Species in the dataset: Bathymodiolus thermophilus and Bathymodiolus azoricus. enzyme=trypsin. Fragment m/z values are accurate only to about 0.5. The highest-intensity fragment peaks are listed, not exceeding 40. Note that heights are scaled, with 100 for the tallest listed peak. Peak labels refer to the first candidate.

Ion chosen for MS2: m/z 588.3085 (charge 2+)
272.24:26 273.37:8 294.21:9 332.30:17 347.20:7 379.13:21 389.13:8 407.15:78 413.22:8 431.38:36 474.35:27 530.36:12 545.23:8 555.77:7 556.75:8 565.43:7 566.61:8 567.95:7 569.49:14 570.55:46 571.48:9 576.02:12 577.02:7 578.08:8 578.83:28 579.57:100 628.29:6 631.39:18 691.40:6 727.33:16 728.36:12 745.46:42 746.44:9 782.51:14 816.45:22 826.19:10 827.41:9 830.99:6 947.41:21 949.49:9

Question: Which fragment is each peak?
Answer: 332.30: y3 +NAK | 431.38: y4 +V | 530.36: y5 +V | 631.39: y6 +T | 745.46: y7 +N | 816.45: y8 +A | 947.41: y9 +M | 474.35: y9++ | 545.23: b5 | 628.29: b6-H2O | 727.33: b7-H2O | 413.22: b4-H2O or y4-H2O | 579.57: p-H2O++ | 746.44: y7 isotope

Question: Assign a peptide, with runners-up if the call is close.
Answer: LDMANTVVNAK
ID confidence: confident